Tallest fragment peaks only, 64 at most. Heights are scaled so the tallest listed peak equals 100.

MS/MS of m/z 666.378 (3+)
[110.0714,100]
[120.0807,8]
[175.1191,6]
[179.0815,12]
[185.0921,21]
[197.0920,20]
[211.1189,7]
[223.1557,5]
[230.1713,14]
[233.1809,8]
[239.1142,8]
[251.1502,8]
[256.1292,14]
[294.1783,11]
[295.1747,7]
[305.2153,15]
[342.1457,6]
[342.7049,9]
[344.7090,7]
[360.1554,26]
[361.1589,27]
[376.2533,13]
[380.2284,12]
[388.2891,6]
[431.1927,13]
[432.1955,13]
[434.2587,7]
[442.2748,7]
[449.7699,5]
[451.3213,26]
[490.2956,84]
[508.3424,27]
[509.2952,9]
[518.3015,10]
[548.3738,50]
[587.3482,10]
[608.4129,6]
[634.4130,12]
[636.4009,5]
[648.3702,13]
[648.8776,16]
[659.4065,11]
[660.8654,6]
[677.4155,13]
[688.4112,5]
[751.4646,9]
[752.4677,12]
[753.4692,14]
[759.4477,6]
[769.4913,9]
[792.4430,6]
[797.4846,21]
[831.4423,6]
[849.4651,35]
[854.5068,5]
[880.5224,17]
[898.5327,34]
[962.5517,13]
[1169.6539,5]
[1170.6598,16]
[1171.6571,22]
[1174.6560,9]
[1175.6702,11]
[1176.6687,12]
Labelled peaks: [(451.32, "y1 +K[+304.2071]"), (548.37, "y2 +P"), (677.42, "y3 +E"), (792.44, "y4 +D"), (849.47, "y5 +G"), (962.55, "y6 +L"), (376.25, "b1 +[+304.2071]-A"), (490.30, "b2 +N"), (587.35, "b3 +P"), (797.48, "b5 +PI"), (898.53, "b6 +T"), (518.30, "b7²⁺ +H"), (660.87, "b10²⁺ +LGD"), (659.41, "y3-H2O"), (648.37, "y9-H2O²⁺"), (880.52, "b6-H2O"), (509.30, "b7-H2O²⁺"), (769.49, "a5"), (211.12, "TH-CO internal"), (223.16, "HL-CO internal"), (239.11, "TH internal"), (251.15, "HL internal"), (110.07, "Imm-H"), (305.22, "cleaved tag"), (648.88, "y9-H2O²⁺ iso1")]
Top candidate: [+304.2071]-ANPPITHLGDEPK[+304.2071]
Confidence: 90%
Could also be: none close
Molecular formula: C77[13C]14H147N19[15N]4O26
Bond coverage: 11 of 12
Protein: Supervillin (SVIL, O95425)
Location: 1004-1016

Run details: Biological source: Homo sapiens. Conditions of this sample: material: cells. The peptides come from proteins digested with trypsin. Ions fragmented via HCD.